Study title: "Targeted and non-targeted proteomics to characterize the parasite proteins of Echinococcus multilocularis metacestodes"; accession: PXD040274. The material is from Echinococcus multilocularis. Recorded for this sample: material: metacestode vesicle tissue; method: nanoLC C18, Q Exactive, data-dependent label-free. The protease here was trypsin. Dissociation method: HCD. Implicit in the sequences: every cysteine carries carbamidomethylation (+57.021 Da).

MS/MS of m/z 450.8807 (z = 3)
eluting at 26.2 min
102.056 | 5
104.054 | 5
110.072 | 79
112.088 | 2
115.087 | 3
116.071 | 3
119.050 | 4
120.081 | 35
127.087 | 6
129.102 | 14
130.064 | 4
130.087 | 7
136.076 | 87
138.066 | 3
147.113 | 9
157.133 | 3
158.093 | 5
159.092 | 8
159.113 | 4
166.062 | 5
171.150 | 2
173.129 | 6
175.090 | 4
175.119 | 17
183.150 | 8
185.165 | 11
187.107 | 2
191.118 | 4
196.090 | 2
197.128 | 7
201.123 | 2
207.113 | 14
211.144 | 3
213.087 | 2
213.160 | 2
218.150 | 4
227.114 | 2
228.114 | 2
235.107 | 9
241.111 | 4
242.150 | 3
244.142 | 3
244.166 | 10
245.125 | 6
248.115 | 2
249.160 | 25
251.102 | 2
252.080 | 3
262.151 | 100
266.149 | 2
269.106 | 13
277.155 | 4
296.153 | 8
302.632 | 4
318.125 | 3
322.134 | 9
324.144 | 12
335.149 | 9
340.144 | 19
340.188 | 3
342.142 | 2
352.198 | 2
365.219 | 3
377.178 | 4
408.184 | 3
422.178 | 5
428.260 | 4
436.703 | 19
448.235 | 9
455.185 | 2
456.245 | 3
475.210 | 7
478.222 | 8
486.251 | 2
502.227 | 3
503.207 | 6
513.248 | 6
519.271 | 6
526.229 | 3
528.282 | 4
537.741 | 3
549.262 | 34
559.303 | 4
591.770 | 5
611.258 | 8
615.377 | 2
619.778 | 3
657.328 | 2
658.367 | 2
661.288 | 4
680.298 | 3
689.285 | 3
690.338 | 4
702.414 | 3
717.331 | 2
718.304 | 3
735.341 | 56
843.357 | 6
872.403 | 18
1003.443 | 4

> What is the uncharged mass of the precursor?
1349.620 Da, i.e. (m/z − 1.00728) × 3.

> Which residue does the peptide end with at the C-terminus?
Residue: arginine (R).

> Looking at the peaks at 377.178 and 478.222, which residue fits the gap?
Spacing 101.044 -> threonine (T), residue mass 101.048.

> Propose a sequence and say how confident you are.
IYAMHWATDSR (99%)

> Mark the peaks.
immonium M at 104.054, immonium H at 110.072, immonium R-NH3 at 112.088, immonium Y at 136.076, y1-NH3 at 158.093, immonium W at 159.092, y1 at 175.119, YA-CO internal at 207.113, YA internal at 235.107, MH-CO internal at 241.111, y2-H2O at 244.142, y2-NH3 at 245.125, a2 at 249.160, y2 at 262.151, MH internal at 269.106, b2 at 277.155, HW-CO internal at 296.153, HW internal at 324.144, AMH internal at 340.144, y3 at 377.178, y7++ at 436.703, MHW internal at 455.185, y4 at 478.222, y8++ at 502.227, YAMH internal at 503.207, y9++ at 537.741, y5 at 549.262, y6-H2O at 717.331, y6 at 735.341, y7 at 872.403, y8 at 1003.443

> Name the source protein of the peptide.
Guanine nucleotide-binding protein subunit beta (EmuJ_000200300, A0A087W0Z5), residues 58 to 68.

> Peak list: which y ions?
y1, y2, y3, y4, y5, y6, y7, y8 and y9.

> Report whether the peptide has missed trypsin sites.
Count: 0.

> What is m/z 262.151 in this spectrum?
mz=262.151; ion=y2; description=the last 2 residues (SR), charge 1+